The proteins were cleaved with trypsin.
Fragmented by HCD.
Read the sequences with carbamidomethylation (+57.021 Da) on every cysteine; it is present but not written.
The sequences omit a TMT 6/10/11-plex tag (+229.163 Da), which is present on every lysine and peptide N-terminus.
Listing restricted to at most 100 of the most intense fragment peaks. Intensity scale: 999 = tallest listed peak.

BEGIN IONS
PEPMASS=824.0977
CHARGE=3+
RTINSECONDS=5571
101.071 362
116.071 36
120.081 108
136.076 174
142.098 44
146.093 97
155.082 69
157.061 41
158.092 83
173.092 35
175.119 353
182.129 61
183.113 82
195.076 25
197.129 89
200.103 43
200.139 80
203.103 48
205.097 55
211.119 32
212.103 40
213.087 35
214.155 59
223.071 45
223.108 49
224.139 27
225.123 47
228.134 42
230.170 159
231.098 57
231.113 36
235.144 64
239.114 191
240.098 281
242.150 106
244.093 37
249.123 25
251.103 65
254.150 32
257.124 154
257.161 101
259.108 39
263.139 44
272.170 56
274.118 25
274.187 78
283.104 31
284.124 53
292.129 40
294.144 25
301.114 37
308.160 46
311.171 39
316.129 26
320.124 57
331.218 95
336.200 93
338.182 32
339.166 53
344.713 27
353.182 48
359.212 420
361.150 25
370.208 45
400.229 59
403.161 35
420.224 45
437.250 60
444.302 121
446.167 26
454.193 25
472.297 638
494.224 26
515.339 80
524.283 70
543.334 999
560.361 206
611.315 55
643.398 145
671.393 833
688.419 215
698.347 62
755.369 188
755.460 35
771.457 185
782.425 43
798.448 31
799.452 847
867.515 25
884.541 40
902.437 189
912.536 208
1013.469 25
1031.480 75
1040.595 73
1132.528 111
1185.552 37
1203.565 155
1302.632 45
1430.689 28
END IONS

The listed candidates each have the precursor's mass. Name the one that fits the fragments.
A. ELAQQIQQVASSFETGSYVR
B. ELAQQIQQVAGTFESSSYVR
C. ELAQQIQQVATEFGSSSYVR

Selected: C, ELAQQIQQVATEFGSSSYVR. In terms of matched b and y ions, the counts are 15 for A, 17 for B and 20 for C.

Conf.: confident
Ion assignments: 175.119 = y1 +R; 274.187 = y2 +V; 437.250 = y3 +Y; 524.283 = y4 +S; 611.315 = y5 +S; 698.347 = y6 +S; 755.369 = y7 +G; 902.437 = y8 +F; 1031.480 = y9 +E; 1132.528 = y10 +T; 1203.565 = y11 +A; 1302.632 = y12 +V; 1430.689 = y13 +Q; 359.212 = b1 +E; 472.297 = b2 +L; 543.334 = b3 +A; 671.393 = b4 +Q; 799.452 = b5 +Q; 912.536 = b6 +I; 1040.595 = b7 +Q; 158.092 = y1-NH3; 257.161 = y2-NH3; 420.224 = y3-NH3; 1013.469 = y9-H2O; 1185.552 = y11-H2O; 782.425 = b5-NH3; 331.218 = a1; 444.302 = a2; 515.339 = a3; 643.398 = a4; 771.457 = a5; 884.541 = a6; 155.082 = internal AT-H2O; 173.092 = internal AT; 200.103 = internal AQ; 200.139 = internal QV-CO; 203.103 = internal TE-CO; 205.097 = internal FG; 213.087 = internal TE-H2O; 214.155 = internal QI-CO; 223.108 = internal SY-CO; 228.134 = internal QV; 231.098 = internal TE; 235.144 = internal YV-CO; 242.150 = internal QI; 251.103 = internal SY; 257.124 = internal QQ; 263.139 = internal YV; 274.118 = internal FGS-H2O; 292.129 = internal FGS; 370.208 = internal QQI; 101.071 = imm(Q); 120.081 = imm(F); 136.076 = imm(Y); 230.170 = whole tag